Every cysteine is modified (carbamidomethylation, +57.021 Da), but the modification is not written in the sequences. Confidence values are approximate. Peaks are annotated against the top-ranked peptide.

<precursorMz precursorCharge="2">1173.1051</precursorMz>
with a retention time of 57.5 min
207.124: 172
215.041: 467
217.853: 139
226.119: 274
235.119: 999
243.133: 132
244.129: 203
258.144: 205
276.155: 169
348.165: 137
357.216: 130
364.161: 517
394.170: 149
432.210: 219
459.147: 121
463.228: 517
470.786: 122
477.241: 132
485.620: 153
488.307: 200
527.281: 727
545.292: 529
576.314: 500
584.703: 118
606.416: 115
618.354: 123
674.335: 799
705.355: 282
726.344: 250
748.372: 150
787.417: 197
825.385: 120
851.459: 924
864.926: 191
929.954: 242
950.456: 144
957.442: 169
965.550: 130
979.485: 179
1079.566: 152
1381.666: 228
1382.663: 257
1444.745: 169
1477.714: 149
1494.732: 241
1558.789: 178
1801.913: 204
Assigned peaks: 235.119 = PH internal | 851.459 = y7 | 674.335 = b6 | 527.281 = b5-H2O | 545.292 = b5 | 364.161 = PHE internal | 463.228 = DLPH internal | 576.314 = PHEVI internal | 705.355 = PHEVIE internal | 1382.663 = b12 isotope | 1494.732 = b13 | 1381.666 = b12 | 432.210 = b4 | 258.144 = y2-H2O | 244.129 = DK internal | 488.307 = y4 | 787.417 = b7 | 864.926 = b15^2+ | 1558.789 = y13 | 207.124 = PH-CO internal | 276.155 = y2 | 1444.745 = y12 | 1079.566 = y9 | 1477.714 = b13-NH3 | 477.241 = LPHE internal | 243.133 = LE internal
Matches:
1. STDKLEINHDLDLPHEVIEK: 0.99
Modifications: none; Backbone bonds with an ion: 11 of 19; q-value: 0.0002; Protein: tRNA-aminoacylation cofactor ARC1 (ARC1, P46672); Residues: 113-132; Species: Saccharomyces cerevisiae; Specificity: one end was not made by the enzyme

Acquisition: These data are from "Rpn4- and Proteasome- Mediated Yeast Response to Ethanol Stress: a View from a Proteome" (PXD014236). The biological material was derived from Saccharomyces cerevisiae. Experimental condition: medium: YPD. Peptides were generated by digestion with trypsin. Acquisition was done on Q Exactive HF.